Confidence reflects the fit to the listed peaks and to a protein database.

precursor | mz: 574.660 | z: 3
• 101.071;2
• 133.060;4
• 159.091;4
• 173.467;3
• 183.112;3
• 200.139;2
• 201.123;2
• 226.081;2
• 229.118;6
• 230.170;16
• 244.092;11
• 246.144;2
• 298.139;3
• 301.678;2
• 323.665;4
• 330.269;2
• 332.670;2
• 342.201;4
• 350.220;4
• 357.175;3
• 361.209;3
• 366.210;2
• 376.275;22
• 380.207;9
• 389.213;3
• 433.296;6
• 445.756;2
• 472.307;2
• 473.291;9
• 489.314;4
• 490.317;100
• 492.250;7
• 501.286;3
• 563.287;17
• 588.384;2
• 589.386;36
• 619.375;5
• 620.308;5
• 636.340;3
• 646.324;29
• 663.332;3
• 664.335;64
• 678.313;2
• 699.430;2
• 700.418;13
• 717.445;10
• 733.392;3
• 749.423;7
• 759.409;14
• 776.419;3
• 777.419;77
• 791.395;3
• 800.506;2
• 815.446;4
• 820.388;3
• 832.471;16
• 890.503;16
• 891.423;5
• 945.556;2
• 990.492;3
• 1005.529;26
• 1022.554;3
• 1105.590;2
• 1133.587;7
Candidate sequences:
1) (tmt)-MMATLLDQVNK(tmt) (0.99)
Mods: a TMT 6/10/11-plex tag on the N-terminus and a TMT 6/10/11-plex tag on K11
Elemental formula: C69[13C]8H134N16[15N]2O21S2
Bond coverage: 10 of 10
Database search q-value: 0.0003
Ions assigned: 101.071 is immonium Q, 201.123 is internal LD-CO, 229.118 is internal LD, 230.170 is intact tag, 244.092 is internal DQ, 342.201 is internal LLD, 357.175 is internal LDQ, 361.209 is b_1, 376.275 is y_1, 472.307 is y_2-H2O, 490.317 is y_2, 492.250 is b_2, 563.287 is b_3, 589.386 is y_3, 636.340 is a_4, 646.324 is b_4-H2O, 664.335 is b_4, 699.430 is y_4-H2O, 700.418 is y_4-NH3, 717.445 is y_4, 749.423 is a_5, 759.409 is b_5-H2O, 777.419 is b_5, 815.446 is y_5-NH3, 832.471 is y_5, 890.503 is b_6, 945.556 is y_6, 1005.529 is b_7, 1105.590 is a_8, 1133.587 is b_8

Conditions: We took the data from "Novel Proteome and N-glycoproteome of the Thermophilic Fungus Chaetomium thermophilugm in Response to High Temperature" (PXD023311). The specimen is from Thermochaetoides thermophila. Sample conditions: strain: CGMCC 3.17990; material: mycelium; medium: CCM medium; time: 3 days growth; temperature: 30, 50 and 55 °C mixed in one TMT set; fraction: 1. Proteolysis was carried out with trypsin. Which instrument and fragmentation? Q Exactive Plus and HCD.